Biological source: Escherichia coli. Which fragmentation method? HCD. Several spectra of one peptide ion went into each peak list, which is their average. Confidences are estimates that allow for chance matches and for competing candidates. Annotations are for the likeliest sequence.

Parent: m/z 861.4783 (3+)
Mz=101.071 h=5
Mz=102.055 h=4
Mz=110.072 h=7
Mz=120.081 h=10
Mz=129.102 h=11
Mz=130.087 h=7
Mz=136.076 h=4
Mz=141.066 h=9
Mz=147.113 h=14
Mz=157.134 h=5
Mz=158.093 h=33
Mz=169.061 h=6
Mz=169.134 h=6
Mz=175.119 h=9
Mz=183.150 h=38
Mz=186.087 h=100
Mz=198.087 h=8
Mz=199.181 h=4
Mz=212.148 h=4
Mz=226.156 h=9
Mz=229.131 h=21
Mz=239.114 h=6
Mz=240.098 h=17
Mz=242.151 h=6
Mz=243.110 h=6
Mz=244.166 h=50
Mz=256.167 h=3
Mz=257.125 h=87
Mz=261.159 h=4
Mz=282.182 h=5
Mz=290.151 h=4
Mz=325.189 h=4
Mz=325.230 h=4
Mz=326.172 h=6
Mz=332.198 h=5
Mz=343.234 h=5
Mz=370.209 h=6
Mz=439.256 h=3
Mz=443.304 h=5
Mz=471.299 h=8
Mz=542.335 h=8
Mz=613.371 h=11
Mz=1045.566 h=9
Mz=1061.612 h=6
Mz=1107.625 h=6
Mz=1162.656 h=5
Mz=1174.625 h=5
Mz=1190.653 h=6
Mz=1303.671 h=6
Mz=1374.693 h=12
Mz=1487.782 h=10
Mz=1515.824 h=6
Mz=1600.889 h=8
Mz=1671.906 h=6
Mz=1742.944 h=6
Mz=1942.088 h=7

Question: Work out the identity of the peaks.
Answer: 101.071 immonium Q, 102.055 immonium E, 120.081 immonium F, 129.102 y1-H2O, 130.087 y1-NH3, 147.113 y1, 158.093 a2, 169.061 b2-NH3, 186.087 b2, 226.156 y2-H2O, 229.131 a3, 239.114 b3-H2O, 240.098 b3-NH3, 242.151 int(IQ), 243.110 int(QN), 244.166 y2, 256.167 int(AAL), 257.125 b3, 261.159 int(LF), 282.182 int(ALP), 290.151 int(FAA), 326.172 int(EPV), 332.198 int(LFA), 343.234 y3, 370.209 b4, 471.299 int(PILF), 542.335 int(PILFA), 613.371 int(PILFAA), 1045.566 y9, 1174.625 y10, 1190.653 y22-NH3(2+), 1303.671 y11, 1374.693 y12, 1487.782 y13, 1671.906 y15, 1742.944 y16

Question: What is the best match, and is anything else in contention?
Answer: NAALPILFAALLAEEPVEIQNVPK plus a sodium ion in place of a proton (+21.982 Da), site not determined
ID confidence: 0.99
Runners-up: none in contention

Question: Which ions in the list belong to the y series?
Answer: y1, y2, y3, y9, y10, y11, y12, y13, y15 and y16.